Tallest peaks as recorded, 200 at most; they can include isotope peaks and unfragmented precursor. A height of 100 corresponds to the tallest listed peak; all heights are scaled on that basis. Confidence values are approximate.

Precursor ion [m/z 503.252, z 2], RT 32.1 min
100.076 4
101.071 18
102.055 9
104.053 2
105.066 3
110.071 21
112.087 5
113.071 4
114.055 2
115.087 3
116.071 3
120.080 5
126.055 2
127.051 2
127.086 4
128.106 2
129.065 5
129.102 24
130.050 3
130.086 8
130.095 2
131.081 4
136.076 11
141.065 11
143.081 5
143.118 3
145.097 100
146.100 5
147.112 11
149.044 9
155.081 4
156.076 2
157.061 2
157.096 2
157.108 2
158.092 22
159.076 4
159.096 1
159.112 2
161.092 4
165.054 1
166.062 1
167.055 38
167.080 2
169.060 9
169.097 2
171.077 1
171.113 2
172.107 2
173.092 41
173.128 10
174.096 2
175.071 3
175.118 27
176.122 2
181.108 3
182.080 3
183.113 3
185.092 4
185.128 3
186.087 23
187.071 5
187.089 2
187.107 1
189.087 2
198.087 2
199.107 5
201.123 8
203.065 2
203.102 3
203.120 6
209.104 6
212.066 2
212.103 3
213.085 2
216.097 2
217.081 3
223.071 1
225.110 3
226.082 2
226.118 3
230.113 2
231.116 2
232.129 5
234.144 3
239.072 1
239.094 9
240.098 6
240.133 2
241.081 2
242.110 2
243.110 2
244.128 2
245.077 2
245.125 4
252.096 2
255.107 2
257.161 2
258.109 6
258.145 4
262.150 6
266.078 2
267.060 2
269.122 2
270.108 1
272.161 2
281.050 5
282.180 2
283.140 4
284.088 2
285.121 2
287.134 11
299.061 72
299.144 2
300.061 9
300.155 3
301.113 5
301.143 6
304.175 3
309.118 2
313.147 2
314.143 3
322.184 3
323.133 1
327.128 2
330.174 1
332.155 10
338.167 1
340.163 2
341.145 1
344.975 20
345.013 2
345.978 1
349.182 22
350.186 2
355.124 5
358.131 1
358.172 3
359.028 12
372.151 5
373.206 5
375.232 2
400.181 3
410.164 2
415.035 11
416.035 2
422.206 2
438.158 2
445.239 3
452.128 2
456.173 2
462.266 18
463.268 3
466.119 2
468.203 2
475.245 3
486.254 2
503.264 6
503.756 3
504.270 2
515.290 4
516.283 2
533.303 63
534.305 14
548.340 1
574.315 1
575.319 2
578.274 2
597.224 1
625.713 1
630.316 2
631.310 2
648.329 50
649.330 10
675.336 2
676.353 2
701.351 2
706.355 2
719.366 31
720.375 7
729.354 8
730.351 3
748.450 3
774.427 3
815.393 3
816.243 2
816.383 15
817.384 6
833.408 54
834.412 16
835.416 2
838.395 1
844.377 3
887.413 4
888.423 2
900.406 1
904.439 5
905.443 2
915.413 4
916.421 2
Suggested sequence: TANADALSSR
Certainty: secure
Chemical formula: C39H68N14O17
Calculated mass: 1004.4887 Da
Intensity explained: 52%
Bonds covered: 9 of 9
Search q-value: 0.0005
Observed mass: 1004.489 Da
Peptide ends: one end was not made by the enzyme
Residues whose order the peaks leave open: none
Ion assignments: 175.12 [y1], 262.15 [y2], 349.18 [y3], 462.27 [y4], 533.30 [y5], 648.33 [y6], 719.37 [y7], 833.41 [y8], 904.44 [y9], 173.09 [b2], 287.13 [b3], 358.17 [b4], 157.11 [y1-H2O], 158.09 [y1-NH3], 245.13 [y2-NH3], 332.16 [y3-NH3], 445.24 [y4-NH3], 515.29 [y5-H2O], 630.32 [y6-H2O], 701.35 [y7-H2O], 815.39 [y8-H2O], 816.38 [y8-NH3], 887.41 [y9-NH3], 155.08 [b2-H2O], 269.12 [b3-H2O], 270.11 [b3-NH3], 340.16 [b4-H2O], 341.15 [b4-NH3], 456.17 [b5-NH3], 145.10 [a2], 330.17 [a4], 157.06 [int(SS-H2O)], 159.08 [int(AD-CO)], 173.13 [int(LS-CO)], 175.07 [int(SS)], 183.11 [int(LS-H2O)], 185.13 [int(AL)], 186.09 [int(AN)], 187.07 [int(AD)], 201.12 [int(LS)], 258.11 [int(ADA)], 272.16 [int(ALS)], 300.16 [int(DAL)], 301.11 [int(NAD)], 372.15 [int(ANAD)], 112.09 [imm R-NH3], 146.10 [a2 M+1], 159.10 [y1-NH3 M+1], 174.10 [b2 M+1], 176.12 [y1 M+1], 187.09 [int(AN) M+1], 350.19 [y3 M+1], 463.27 [y4 M+1], 534.31 [y5 M+1], 649.33 [y6 M+1], 720.38 [y7 M+1], 817.38 [y8-NH3 M+1], 834.41 [y8 M+1], 835.42 [y8 M+2], 888.42 [y9-NH3 M+1], 905.44 [y9 M+1]

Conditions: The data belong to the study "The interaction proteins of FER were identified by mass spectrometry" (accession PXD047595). Origin (species): Arabidopsis thaliana. Sample details: genotype: FER-GFP transgenic; treatment: FER-GFP pull-down. Proteolysis: trypsin. MS/MS on Q Exactive Plus, fragmentation by HCD.